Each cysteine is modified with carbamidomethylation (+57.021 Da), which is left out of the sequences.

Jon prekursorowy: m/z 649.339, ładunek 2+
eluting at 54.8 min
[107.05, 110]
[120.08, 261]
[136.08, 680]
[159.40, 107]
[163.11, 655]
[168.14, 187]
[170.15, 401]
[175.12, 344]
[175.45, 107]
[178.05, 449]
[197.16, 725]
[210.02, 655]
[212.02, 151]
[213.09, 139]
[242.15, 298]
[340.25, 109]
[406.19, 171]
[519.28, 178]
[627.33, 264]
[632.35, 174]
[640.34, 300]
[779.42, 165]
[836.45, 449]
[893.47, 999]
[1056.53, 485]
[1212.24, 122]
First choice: AGLYGGFLLACR 0.99
PTMs: only the fixed ones | Chemical formula: C59H92N16O15S | Explained intensity: 52% | Bond coverage: 7 of 11 | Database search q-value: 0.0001
What each peak is: 120.08 (imm. F), 136.08 (imm. Y), 175.12 (y1), 242.15 (b3), 406.19 (y3), 519.28 (y4), 632.35 (y5), 640.34 (precursor-H2O²⁺), 779.42 (b8), 836.45 (y7), 893.47 (y8), 1056.53 (y9)

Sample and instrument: Proteins were digested with trypsin. Note that the data were acquired on Q Exactive with HCD fragmentation.